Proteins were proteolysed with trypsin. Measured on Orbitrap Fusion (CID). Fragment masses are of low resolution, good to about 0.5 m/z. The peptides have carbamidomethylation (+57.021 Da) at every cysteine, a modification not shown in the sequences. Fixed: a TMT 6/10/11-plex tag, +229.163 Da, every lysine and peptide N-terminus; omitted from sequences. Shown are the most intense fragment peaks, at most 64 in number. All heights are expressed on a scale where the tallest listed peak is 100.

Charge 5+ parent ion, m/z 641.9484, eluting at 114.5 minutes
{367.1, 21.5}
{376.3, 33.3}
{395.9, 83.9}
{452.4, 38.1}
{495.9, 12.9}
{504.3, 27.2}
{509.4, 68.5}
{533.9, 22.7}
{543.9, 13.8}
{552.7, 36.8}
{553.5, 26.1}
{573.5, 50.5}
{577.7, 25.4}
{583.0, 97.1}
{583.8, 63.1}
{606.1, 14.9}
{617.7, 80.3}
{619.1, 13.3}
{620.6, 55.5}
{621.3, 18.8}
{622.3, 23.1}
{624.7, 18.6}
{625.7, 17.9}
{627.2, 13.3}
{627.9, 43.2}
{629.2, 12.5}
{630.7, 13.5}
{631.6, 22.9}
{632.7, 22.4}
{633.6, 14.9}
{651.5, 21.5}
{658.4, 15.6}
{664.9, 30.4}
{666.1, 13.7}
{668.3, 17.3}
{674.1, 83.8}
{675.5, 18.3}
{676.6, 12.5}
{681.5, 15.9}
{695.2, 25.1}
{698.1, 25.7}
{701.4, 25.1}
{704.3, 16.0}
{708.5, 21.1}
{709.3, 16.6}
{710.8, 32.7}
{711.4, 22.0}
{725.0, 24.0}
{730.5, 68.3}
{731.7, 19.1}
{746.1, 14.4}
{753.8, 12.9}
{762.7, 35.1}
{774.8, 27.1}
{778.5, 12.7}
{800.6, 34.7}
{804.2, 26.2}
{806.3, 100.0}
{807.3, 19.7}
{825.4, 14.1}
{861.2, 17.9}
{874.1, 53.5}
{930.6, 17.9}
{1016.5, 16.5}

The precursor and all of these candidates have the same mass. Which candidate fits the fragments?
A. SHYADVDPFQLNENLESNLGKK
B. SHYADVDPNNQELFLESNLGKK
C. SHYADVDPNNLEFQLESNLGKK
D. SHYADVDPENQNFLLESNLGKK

Option D: SHYADVDPENQNFLLESNLGKK. Matched b and y ions by option: 14 for A, 14 for B, 12 for C and 16 for D.

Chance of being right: 0.99
Annotation: y(1) at 376.3, y(3)²⁺ at 395.9, y(8)²⁺ at 674.1, y(10)²⁺ at 804.2, y(11)²⁺ at 861.2, b(9)²⁺ at 622.3, b(12)²⁺ at 800.6, b(13)²⁺ at 874.1, b(14)²⁺ at 930.6, b(7)²⁺ or y(5)²⁺ at 509.4, y(15)³⁺ or y(9)²⁺ at 730.5